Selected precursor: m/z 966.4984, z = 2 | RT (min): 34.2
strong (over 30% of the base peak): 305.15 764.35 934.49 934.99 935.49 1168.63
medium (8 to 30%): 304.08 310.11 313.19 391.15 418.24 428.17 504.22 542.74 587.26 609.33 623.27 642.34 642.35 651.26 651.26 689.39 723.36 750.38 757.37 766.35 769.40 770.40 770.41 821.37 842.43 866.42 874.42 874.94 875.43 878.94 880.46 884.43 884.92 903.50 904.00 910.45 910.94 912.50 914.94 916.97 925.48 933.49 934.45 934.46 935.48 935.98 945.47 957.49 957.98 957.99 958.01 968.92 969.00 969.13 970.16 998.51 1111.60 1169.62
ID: LAM[+15.9949]TAM[+15.9949]LGLEVQSHITGK (confidence 0.50); or LAM[+15.9949]TAM[+15.9949]LGLEVQSHLTGK (confidence 0.50)
Precursor neutral mass: 1930.982 Da
Interpreted peaks for the first candidate:
934.49: b9
764.35: b7
305.15: y3
1168.63: y11
651.26: b6
998.51: y9
504.22: b5
770.41: y7
1169.62: y11 13C
642.35: y6
957.49: parent-18^2
821.37: b8
1111.60: y10
623.27: a6
874.42: y16^2
418.24: y4
304.08: a3
750.38: y14^2

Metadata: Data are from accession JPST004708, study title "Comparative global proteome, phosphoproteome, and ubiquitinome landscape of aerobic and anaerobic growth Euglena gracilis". The sample originates from Euglena gracilis. Digestion was done with trypsin. Expect fragment mass errors of up to 0.5 m/z.